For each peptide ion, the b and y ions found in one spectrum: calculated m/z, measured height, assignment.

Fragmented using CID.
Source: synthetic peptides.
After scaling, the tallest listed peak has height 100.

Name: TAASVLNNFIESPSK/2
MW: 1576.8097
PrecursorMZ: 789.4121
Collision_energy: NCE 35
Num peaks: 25
234.145 2 y2
244.129 3 b3
331.161 29 b4
418.230 51 y4
430.230 10 b5
543.314 10 b6
547.272 35 y5
574.801 5 y10^2
657.357 8 b7
660.356 20 y6
667.851 6 y12^2
703.370 17 y13^2
738.888 2 y14^2
771.400 24 b8
807.425 19 y7
918.468 9 b9
921.468 31 y8
1031.552 11 b10
1035.510 82 y9
1148.595 100 y10
1160.595 26 b11
1247.663 28 y11
1334.695 14 y12
1405.732 4 y13
1431.711 4 b14

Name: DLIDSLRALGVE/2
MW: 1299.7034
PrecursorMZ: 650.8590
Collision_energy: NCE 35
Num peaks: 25
229.118 3 b2
247.129 3 y2
304.150 16 y3
342.202 3 b3
417.234 4 y4
442.745 1 b8^2
457.229 2 b4
480.261 1 y9^2
488.271 6 y5
499.287 3 b9^2
527.798 13 b10^2
536.803 13 y10^2
544.261 5 b5
577.332 100 b11^2
593.346 5 y11^2
644.373 7 y6
757.457 4 y7
813.446 11 b7
844.489 4 y8
884.484 9 b8
959.516 13 y9
997.568 76 b9
1054.589 18 b10
1072.600 3 y10
1153.658 19 b11

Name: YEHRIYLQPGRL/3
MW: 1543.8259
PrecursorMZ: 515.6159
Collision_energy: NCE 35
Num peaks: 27
221.642 8 y4^2
285.672 2 y5^2
293.113 10 b2
342.214 4 y6^2
345.224 3 y3
350.182 5 b5^2
423.745 2 y7^2
430.172 3 b3
431.714 23 b6^2
442.277 93 y4
480.287 4 y8^2
488.256 39 b7^2
552.285 100 b8^2
558.338 16 y9^2
570.336 19 y5
586.273 3 b4
600.812 2 b9^2
626.867 96 y10^2
629.322 2 b10^2
683.420 13 y6
691.389 10 y11^2
699.357 6 b5
707.373 1 b11^2
846.483 4 y7
862.421 4 b6
975.505 6 b7
1103.563 3 b8